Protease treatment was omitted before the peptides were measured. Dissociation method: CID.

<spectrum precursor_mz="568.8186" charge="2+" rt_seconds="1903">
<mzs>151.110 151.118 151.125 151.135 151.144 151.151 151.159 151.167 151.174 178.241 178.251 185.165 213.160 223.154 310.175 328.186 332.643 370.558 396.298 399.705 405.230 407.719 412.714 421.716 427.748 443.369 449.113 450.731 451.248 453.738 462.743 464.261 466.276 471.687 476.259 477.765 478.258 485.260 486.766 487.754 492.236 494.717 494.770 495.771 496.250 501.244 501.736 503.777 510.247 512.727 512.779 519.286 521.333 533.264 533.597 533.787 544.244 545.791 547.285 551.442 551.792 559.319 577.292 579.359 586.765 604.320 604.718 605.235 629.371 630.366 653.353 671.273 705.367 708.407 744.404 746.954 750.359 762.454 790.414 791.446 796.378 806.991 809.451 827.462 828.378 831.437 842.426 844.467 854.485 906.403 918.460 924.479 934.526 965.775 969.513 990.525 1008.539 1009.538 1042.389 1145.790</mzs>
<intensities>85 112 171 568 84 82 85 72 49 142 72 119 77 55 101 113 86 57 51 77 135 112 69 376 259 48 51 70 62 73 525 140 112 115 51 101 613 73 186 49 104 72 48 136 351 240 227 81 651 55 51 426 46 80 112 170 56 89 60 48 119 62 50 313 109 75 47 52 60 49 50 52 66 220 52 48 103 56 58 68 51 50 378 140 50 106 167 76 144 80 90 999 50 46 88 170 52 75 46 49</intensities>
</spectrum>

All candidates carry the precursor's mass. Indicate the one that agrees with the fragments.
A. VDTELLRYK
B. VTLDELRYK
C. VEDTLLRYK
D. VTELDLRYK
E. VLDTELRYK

E: VLDTELRYK. The matched b and y ions number 7 for A, 8 for B, 7 for C, 7 for D and 14 for E.

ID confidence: 99%
Ions assigned: 310.18 (y2), 466.28 (y3), 579.36 (y4), 708.41 (y5), 809.45 (y6), 405.23 (y6 2+), 924.48 (y7), 462.74 (y7 2+), 519.29 (y8 2+), 213.16 (b2), 328.19 (b3), 827.46 (b7), 990.53 (b8), 495.77 (b8 2+), 791.45 (y6-H2O), 453.74 (y7-H2O 2+), 653.35 (b6-H2O), 486.77 (b8-H2O 2+), 185.17 (a2)